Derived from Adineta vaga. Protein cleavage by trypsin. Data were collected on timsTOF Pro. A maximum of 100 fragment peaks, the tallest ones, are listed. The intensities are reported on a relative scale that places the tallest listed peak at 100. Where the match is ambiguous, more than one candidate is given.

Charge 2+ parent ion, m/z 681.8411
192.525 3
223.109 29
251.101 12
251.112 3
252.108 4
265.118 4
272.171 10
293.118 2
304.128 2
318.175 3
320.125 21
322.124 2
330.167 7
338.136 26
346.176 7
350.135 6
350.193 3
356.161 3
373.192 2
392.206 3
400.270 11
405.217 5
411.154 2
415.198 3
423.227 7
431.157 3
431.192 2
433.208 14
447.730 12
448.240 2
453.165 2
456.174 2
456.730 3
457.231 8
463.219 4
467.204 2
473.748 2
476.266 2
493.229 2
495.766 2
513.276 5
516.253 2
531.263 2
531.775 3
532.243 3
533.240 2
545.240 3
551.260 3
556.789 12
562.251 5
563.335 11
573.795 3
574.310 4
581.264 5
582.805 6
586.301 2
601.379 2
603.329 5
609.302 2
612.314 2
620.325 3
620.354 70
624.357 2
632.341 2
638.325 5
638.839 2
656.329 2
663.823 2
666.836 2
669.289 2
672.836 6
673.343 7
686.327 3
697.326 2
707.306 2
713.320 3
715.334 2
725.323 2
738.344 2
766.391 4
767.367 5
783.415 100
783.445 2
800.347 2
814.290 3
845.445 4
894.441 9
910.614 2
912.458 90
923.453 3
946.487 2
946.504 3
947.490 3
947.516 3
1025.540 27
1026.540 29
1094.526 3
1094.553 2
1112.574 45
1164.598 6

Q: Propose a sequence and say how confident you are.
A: SYSIEYGYKPR
Confidence: 99%

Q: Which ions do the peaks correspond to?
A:
223.109	a2
251.101	b2
272.171	y2
320.125	b3-H2O
330.167	SIE internal
338.136	b3
350.135	EYG internal
392.206	y6(2+)
400.270	y3
433.208	b4-H2O
447.730	y7-H2O(2+)
456.730	y7(2+)
463.219	IEYG internal
493.229	YSIE internal
513.276	y8(2+)
556.789	y9(2+)
562.251	b5-H2O
563.335	y4
603.329	y5-NH3
620.354	y5
638.325	y10(2+)
672.836	p-H2O(2+)
673.343	p-H2O(2+) 13C
725.323	b6-H2O
766.391	y6-NH3
783.415	y6
800.347	b7
894.441	y7-H2O
912.458	y7
1025.540	y8
1026.540	y8 13C
1094.553	y9-H2O
1112.574	y9